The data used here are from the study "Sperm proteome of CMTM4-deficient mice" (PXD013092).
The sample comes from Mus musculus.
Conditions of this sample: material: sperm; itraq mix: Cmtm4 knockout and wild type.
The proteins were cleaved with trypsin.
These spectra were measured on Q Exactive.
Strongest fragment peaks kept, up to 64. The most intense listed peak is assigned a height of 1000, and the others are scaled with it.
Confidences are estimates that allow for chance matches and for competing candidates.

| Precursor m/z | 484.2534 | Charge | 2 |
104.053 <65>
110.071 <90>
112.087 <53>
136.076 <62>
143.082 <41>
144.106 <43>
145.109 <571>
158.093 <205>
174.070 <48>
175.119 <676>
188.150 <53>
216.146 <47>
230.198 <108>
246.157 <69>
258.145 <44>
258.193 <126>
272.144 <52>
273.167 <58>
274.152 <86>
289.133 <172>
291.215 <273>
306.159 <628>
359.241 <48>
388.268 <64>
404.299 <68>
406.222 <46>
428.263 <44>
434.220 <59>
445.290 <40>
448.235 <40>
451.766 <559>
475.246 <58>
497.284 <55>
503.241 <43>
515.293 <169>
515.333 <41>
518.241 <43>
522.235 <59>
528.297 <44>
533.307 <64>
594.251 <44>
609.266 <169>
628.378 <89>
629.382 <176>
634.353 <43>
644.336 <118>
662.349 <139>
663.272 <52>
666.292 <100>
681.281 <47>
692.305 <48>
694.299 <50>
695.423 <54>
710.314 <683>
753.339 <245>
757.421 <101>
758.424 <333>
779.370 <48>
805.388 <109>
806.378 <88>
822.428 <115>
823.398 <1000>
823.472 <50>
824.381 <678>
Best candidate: [iTRAQ4plex]-LTSSEMR [firm, 99%]
Modified residues: an iTRAQ 4-plex tag on the N-terminus
Molecular formula: C36[13C]3H70N11[15N]O14S
Cleavages seen: 6 of 6
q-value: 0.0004
Measured neutral mass: 966.492 Da
Order taken from the database: none
Peak labels: {"710.314": "y6+", "175.119": "y1+", "306.159": "y2+", "145.109": "intact tag", "158.093": "y1-NH3+", "289.133": "y2-NH3+", "609.266": "y5+", "515.293": "b4-H2O+", "662.349": "b5+", "258.193": "b1+", "644.336": "b5-H2O+", "230.198": "a1+", "104.053": "imm M", "533.307": "b4+", "522.235": "y4+", "475.246": "prec-H2O++", "112.087": "imm R-NH3", "692.305": "y6-H2O+", "359.241": "b2+", "428.263": "b3-H2O+", "634.353": "a5+"}